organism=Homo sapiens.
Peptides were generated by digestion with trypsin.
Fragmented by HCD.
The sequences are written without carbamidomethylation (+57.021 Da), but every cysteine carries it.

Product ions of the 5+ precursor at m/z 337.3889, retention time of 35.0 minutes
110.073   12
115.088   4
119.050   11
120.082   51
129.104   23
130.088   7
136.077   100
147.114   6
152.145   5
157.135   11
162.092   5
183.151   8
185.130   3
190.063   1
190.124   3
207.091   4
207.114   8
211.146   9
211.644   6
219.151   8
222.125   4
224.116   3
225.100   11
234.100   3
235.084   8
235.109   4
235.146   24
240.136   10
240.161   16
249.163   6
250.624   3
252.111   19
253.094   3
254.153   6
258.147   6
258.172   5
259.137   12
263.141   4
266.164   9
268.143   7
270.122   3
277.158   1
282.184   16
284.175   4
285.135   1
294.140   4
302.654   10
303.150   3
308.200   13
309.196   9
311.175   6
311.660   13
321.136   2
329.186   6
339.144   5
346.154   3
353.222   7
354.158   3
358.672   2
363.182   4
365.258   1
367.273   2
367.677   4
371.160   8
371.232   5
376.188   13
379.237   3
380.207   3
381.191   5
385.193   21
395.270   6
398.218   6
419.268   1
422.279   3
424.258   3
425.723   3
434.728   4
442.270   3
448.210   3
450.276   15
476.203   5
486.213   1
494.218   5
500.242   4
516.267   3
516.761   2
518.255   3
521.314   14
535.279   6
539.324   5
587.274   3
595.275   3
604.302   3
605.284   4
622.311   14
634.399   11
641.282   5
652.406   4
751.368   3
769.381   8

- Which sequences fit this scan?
  EKPLALYVFSHNHK
ID confidence: 0.98

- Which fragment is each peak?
  immonium H: 110.073
immonium F: 120.082
y1-H2O: 129.104
y1-NH3: 130.088
immonium Y: 136.077
y1: 147.114
int. LA-CO: 157.135
int. PL-CO: 183.151
int. LA: 185.130
int. SH-H2O: 207.091
int. FS-CO: 207.114
int. PL: 211.146
int. HN-CO: 224.116
int. SH: 225.100
int. FS: 235.109
int. YV-CO: 235.146
b2-H2O: 240.136
int. LY-CO: 249.163
int. HN: 252.111
b2: 258.147
int. YV: 263.141
y2-H2O: 266.164
y4++: 268.143
int. LY: 277.158
int. PLA: 282.184
y2: 284.175
y5-H2O++: 302.654
y5++: 311.660
int. SHN-H2O: 321.136
int. SHN: 339.144
y6-H2O++: 376.188
y3-H2O: 380.207
y3-NH3: 381.191
y6++: 385.193
int. PLAL: 395.270
y3: 398.218
y7-H2O++: 425.723
y7++: 434.728
b4-H2O: 450.276
int. SHNH: 476.203
int. FSHN: 486.213
y8++: 516.267
y4-NH3: 518.255
b5-H2O: 521.314
y4: 535.279
b5: 539.324
y5-H2O: 604.302
y5-NH3: 605.284
y5: 622.311
b6-H2O: 634.399
b6: 652.406
y6-H2O: 751.368
y6: 769.381

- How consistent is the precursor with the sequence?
  Expected m/z 337.3861; deviation +8.4 ppm.

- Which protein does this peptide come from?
  Aldehyde dehydrogenase family 3 member A2 (ALDH3A2, P51648), residues 356 to 369.

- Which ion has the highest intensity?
  The m/z 136.077 peak is immonium Y, meaning the immonium ion of tyrosine.